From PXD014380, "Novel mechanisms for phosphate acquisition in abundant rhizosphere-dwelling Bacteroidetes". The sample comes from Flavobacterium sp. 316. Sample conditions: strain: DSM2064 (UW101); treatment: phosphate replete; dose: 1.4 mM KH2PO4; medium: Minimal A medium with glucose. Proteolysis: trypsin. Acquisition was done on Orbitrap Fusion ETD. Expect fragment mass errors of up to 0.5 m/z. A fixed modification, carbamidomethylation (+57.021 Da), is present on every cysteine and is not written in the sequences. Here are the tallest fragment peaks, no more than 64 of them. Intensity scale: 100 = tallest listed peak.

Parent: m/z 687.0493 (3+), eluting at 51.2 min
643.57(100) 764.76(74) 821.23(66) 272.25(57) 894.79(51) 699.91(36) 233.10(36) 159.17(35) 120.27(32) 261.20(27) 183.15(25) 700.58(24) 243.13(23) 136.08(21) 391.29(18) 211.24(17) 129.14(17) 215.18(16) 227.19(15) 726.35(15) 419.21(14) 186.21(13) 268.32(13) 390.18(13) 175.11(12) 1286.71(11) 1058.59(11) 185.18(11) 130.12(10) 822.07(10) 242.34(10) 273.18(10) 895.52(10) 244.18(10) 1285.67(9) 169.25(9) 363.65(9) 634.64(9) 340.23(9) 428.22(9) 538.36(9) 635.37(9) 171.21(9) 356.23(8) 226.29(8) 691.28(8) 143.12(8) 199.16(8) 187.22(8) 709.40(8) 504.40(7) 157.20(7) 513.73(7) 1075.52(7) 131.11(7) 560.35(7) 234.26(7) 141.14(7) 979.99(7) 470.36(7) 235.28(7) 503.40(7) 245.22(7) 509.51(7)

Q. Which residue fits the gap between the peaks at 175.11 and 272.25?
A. The difference is 97.14, which corresponds to proline (P), residue mass 97.05.

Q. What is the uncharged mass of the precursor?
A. 2058.126 Da, calculated as (m/z − 1.00728) × 3.

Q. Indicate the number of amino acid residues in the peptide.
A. 18 residues in total.

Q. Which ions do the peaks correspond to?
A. {"175.11": "y1", "272.25": "y2", "428.22": "y3", "726.35": "y6", "1075.52": "y9", "538.36": "y9++", "1285.67": "y11", "643.57": "y11++", "699.91": "y12++", "764.76": "y13++", "821.23": "y14++", "979.99": "y17++", "159.17": "b2", "419.21": "b4", "157.20": "y1-H2O", "509.51": "y4-H2O", "709.40": "y6-NH3", "1058.59": "y9-NH3", "141.14": "b2-H2O", "634.64": "y16+++ or y11-H2O++", "894.79": "y15++ or b16++", "120.27": "imm F", "136.08": "imm Y"}

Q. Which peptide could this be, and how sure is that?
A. TGLFIELPIGYEAQVRPR, secure, 99%

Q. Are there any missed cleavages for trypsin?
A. Count: 0.

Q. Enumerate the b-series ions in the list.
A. b2 and b4.